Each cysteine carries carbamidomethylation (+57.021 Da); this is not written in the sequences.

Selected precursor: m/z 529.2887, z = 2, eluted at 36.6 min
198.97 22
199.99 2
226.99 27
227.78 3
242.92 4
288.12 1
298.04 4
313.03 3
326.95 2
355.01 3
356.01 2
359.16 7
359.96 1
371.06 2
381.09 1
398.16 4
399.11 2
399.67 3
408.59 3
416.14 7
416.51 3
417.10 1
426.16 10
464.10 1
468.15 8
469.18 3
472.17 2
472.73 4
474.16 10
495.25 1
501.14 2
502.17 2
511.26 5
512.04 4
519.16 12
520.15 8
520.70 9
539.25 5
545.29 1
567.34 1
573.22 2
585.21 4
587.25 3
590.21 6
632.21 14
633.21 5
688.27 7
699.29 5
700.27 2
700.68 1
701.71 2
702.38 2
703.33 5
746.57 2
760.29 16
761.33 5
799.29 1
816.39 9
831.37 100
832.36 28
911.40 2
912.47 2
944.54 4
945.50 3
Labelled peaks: 359.16 (y3 +PDK), 519.16 (y4 +C), 632.21 (y5 +I), 703.33 (y6 +A), 760.29 (y7 +G), 831.37 (y8 +A), 416.14 (y8^2), 944.54 (y9 +L), 472.73 (y9^2), 226.99 (b2 +IL), 298.04 (b3 +A), 355.01 (b4 +G), 426.16 (b5 +A), 539.25 (b6 +I), 699.29 (b7 +C), 911.40 (b9 +PD), 198.97 (a2), 398.16 (a5), 511.26 (a6), 359.96 (y3 M+1), 633.21 (y5 M+1), 700.27 (b7 M+1), 761.33 (y7 M+1), 832.36 (y8 M+1), 912.47 (b9 M+1), 945.50 (y9 M+1)
Peptide: ILAGAICPDK
Match probability: 99%
Mods: only the fixed ones
Chemical formula: C46H80N12O14S
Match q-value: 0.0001
Precursor neutral mass: 1056.563 Da
Residues whose order the peaks leave open: P8-D9

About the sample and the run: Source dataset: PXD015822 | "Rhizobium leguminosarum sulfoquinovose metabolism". Biological source: Rhizobium cf. leguminosarum. Conditions of this sample: material: whole cell lysate; treatment: sulfoquinovose. Proteolytic enzyme: trypsin. These are CID spectra acquired on LTQ Orbitrap Elite. Fragment tolerance: 0.5 m/z.